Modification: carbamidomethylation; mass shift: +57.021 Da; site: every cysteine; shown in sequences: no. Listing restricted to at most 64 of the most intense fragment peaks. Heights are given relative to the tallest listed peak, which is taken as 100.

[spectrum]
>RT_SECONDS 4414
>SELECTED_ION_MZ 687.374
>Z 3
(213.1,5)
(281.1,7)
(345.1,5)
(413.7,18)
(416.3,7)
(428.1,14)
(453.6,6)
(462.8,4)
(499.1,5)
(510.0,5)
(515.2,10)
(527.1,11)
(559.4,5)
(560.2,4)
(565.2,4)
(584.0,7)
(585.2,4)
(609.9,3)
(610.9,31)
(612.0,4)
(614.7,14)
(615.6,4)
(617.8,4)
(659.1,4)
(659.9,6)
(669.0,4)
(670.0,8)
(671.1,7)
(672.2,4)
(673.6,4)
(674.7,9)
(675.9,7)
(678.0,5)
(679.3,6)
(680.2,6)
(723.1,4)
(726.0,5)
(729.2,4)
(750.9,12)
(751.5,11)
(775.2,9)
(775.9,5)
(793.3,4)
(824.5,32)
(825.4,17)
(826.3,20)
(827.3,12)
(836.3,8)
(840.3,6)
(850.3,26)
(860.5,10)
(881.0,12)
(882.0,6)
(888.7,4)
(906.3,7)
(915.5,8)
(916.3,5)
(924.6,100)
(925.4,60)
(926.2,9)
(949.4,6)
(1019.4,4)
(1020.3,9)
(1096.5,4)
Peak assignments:
729.2: y7
826.3: y8
413.7: y8^2+
750.9: y14^2+
824.5: y15^2+
881.0: y16^2+
924.6: y17^2+
213.1: b2
673.6: b6
915.5: y17-18^2+
610.9: y17-18^3+
827.3: y8 isotope
Top candidate: VLSLFLDYALVPGSEAHTK
Estimated confidence: 99%
Molecular formula: C96H150N22O28
Matched intensity: 39%
Cleavages seen: 7 of 18
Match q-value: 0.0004
Observed mass: 2059.100 Da
Order not shown by the fragments: V1-L2, D7-V11, G13-K19

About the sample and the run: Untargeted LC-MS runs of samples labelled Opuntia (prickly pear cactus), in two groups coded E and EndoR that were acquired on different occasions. The peptides come from proteins digested with trypsin. The technique used to fragment the peptides was CID. Low-resolution MS/MS; allow 0.5 m/z on fragment masses.